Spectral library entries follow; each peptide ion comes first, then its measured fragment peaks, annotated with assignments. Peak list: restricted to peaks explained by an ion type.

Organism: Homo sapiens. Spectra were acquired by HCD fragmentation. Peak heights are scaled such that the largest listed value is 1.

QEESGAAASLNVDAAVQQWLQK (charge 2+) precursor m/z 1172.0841
1) 147.113  0.24 y1
2) 240.098  0.25 b2-H2O
3) 241.082  0.50 b2-NH3
4) 242.149  0.25 int. LQ
5) 257.125  0.26 int. QQ
6) 257.160  0.26 y2-H2O
7) 258.108  0.58 b2
8) 258.144  0.42 y2-NH3
9) 275.171  0.35 y2
10) 369.141  0.30 b3-H2O
11) 370.125  0.26 b3-NH3
12) 387.151  0.47 b3
13) 388.255  0.39 y3
14) 456.173  0.35 b4-H2O
15) 514.180  0.48 b5-NH3
16) 574.335  0.76 y4
17) 585.218  1.00 b6-NH3
18) 655.267  0.29 b7-H2O
19) 656.253  0.69 b7-NH3
20) 685.363  0.28 y5-NH3
21) 702.393  0.45 y5
22) 830.451  0.71 y6
23) 929.519  0.50 y7
24) 1000.552  0.42 y8
25) 1071.593  0.38 y9
26) 1186.622  0.63 y10
27) 1399.735  0.51 y12
28) 1599.837  0.32 y14
P(correct): 99%

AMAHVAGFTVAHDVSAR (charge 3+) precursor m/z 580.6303
1) 110.072  0.56 Imm-H
2) 120.082  0.16 Imm-F
3) 175.091  0.18 a2
4) 175.120  0.20 y1
5) 181.110  0.18 int. AH-CO
6) 203.086  0.18 b2
7) 209.105  0.43 int. AH
8) 209.140  0.16 int. HV-CO
9) 237.136  0.15 int. HV
10) 308.173  0.24 int. AHV
11) 333.190  0.13 y3
12) 342.677  0.59 y6++
13) 378.195  0.21 y7++
14) 411.184  0.31 b4
15) 432.260  0.81 y4
16) 478.255  0.15 y9++
17) 482.260  0.15 a5
18) 489.591  0.22 y14+++
19) 510.253  0.27 b5
20) 547.287  0.95 y5
21) 615.820  0.38 y12++
22) 665.355  0.23 y13++
23) 684.347  0.86 y6
24) 755.384  1.00 y7
25) 785.381  0.14 b8
26) 854.453  0.30 y8
27) 868.415  0.24 b9-H2O
28) 886.435  0.15 b9
29) 955.503  0.23 y9
30) 1159.588  0.12 y11
31) 1230.624  0.14 y12
P(correct): 99%

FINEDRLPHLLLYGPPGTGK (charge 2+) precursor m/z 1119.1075
1) 110.071  0.14 Imm-H
2) 120.081  0.14 Imm-F
3) 129.102  0.16 y1-H2O
4) 233.164  0.14 a2
5) 459.257  0.27 y5
6) 538.300  0.16 y6-H2O
7) 556.309  1.00 y6
8) 595.315  0.17 y7-H2O
9) 613.329  0.94 y7
10) 618.329  0.27 b10++
11) 674.871  0.24 b11++
12) 775.369  0.19 b6
13) 776.391  0.49 y8
14) 809.977  0.20 y15++
15) 888.461  0.24 b7
16) 889.471  0.39 y9
17) 1002.556  0.18 y10
18) 1110.116  0.19 prec-H2O++
19) 1110.603  0.33 prec-NH3++
20) 1122.567  0.17 b9
21) 1235.659  0.18 b10
22) 1348.739  0.28 b11
23) 1349.747  0.36 y13
24) 1461.817  0.25 b12
25) 1596.881  0.13 a13
26) 1624.888  0.28 b13
27) 1625.880  0.31 b13 isotope
28) 1681.914  0.39 b14
P(correct): 99%